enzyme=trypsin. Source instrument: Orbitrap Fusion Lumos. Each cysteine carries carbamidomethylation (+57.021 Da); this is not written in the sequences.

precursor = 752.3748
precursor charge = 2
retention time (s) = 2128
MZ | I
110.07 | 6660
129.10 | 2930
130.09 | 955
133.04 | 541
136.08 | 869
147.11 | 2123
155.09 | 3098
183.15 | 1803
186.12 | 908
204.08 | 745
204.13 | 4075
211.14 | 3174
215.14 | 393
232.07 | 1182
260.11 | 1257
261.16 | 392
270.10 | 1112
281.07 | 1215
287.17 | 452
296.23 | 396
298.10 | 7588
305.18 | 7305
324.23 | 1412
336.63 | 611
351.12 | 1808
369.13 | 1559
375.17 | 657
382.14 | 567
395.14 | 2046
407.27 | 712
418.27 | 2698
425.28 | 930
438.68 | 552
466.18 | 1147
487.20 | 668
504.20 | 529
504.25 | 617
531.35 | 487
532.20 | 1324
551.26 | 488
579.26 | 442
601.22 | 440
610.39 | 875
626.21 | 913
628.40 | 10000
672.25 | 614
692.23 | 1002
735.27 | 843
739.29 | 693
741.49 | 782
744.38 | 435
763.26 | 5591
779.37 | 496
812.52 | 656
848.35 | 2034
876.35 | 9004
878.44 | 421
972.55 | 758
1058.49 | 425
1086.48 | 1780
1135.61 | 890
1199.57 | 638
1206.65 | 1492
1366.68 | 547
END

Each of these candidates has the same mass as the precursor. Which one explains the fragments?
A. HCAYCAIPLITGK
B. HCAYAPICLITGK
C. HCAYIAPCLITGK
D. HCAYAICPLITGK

A, sequence HCAYCAIPLITGK. b and y ion matches: 23 for A, 15 for B, 15 for C and 18 for D.

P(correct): 99%
Marked peaks:
147.11 y1
204.13 y2
305.18 y3
418.27 y4
531.35 y5
628.40 y6
741.49 y7
812.52 y8
972.55 y9
1135.61 y10
1206.65 y11
1366.68 y12
298.10 b2
369.13 b3
532.20 b4
692.23 b5
763.26 b6
382.14 b6^2+
876.35 b7
438.68 b7^2+
487.20 b8^2+
1086.48 b9
1199.57 b10
129.10 y1-H2O
130.09 y1-NH3
186.12 y2-H2O
287.17 y3-H2O
610.39 y6-H2O
351.12 b3-H2O
270.10 a2
504.20 a4
735.27 a6
848.35 a7
1058.49 a9
183.15 internal-IP-CO
204.08 internal-CA-CO
211.14 internal-IP
215.14 internal-IT
232.07 internal-CA
324.23 internal-IPL
395.14 internal-CAY
425.28 internal-PLIT
466.18 internal-AYCA
110.07 immonium H
133.04 immonium C(cam)
136.08 immonium Y